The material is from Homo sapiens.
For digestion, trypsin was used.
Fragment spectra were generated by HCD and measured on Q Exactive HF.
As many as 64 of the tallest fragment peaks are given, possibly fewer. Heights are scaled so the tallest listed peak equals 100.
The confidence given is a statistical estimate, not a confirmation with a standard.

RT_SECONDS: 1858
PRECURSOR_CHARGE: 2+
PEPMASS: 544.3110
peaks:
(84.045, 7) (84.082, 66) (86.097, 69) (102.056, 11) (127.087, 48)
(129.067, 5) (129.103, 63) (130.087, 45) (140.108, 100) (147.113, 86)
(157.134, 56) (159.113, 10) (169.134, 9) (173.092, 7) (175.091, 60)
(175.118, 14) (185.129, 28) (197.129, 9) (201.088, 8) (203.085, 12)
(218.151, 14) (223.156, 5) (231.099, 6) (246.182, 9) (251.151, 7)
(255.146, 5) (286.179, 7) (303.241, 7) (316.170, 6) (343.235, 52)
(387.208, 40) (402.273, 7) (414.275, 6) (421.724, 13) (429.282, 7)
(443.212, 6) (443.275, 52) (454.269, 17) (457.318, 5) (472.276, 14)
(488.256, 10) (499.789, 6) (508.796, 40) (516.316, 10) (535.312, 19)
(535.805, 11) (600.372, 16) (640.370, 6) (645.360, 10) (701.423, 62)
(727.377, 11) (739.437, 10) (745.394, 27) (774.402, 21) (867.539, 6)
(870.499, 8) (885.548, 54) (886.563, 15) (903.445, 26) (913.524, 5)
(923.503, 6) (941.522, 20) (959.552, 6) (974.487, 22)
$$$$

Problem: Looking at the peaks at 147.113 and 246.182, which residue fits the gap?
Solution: Gap of 99.069 observed, consistent with residue mass 99.068 for valine (V).

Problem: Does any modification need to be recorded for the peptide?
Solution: Affirmative: propionylation on K3.

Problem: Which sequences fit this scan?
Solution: AMK[Propionyl]TKEPVK
Assignment confidence: probable, 90%

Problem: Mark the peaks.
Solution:
m/z 147.11: y1
m/z 246.18: y2
m/z 343.24: y3
m/z 472.28: y4
m/z 600.37: y5
m/z 701.42: y6
m/z 885.55: y7
m/z 443.28: y7^2+
m/z 508.80: y8^2+
m/z 203.09: b2
m/z 387.21: b3
m/z 488.26: b4
m/z 745.39: b6
m/z 421.72: b7^2+
m/z 941.52: b8
m/z 129.10: y1-H2O
m/z 130.09: y1-NH3
m/z 454.27: y4-H2O
m/z 867.54: y7-H2O
m/z 499.79: y8-H2O^2+
m/z 727.38: b6-H2O
m/z 923.50: b8-H2O
m/z 175.09: a2
m/z 913.52: a8
m/z 535.31: p-H2O^2+
m/z 535.81: p-NH3^2+
m/z 169.13: PV-CO internal
m/z 197.13: PV internal
m/z 286.18: K[Propionyl]T internal
m/z 316.17: MK[Propionyl] internal
m/z 414.28: K[Propionyl]TK internal
m/z 84.05: immonium E-H2O
m/z 84.08: immonium K-NH3
m/z 102.06: immonium E